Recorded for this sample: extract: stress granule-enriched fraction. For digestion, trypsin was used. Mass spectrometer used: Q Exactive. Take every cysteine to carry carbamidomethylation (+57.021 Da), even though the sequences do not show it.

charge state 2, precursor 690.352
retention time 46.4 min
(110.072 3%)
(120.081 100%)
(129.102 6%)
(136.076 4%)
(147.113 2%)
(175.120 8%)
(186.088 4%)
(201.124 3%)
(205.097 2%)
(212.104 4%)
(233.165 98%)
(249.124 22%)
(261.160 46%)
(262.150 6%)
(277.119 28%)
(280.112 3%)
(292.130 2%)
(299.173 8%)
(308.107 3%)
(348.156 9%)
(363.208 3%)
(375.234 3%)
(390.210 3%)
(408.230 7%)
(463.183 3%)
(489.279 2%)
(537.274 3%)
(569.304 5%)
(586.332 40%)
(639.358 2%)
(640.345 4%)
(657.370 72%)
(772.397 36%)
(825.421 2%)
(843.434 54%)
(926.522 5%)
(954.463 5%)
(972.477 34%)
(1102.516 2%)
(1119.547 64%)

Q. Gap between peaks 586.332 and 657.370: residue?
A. gap=71.038; residue=alanine (A); residue mass=71.037

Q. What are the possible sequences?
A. FIFEADAPNISR, probability 0.99

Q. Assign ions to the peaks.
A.
immonium F: 120.081
y1: 175.120
internal IS: 201.124
internal PN: 212.104
a2: 233.165
internal FE-CO: 249.124
b2: 261.160
y2: 262.150
internal FE: 277.119
internal FEA: 348.156
y3: 375.234
b3: 408.230
internal FEAD: 463.183
y4: 489.279
b4: 537.274
y5-NH3: 569.304
y5: 586.332
y6-H2O: 639.358
y6-NH3: 640.345
y6: 657.370
y7: 772.397
y8-H2O: 825.421
y8: 843.434
y9-H2O: 954.463
y9: 972.477
y10-NH3: 1102.516
y10: 1119.547

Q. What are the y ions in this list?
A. y1, y2, y3, y4, y5, y6, y7, y8, y9 and y10.

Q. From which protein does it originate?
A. Histone chaperone ASF1 (ASF1, Q4IR08, Gibberella zeae), residues 72 to 83.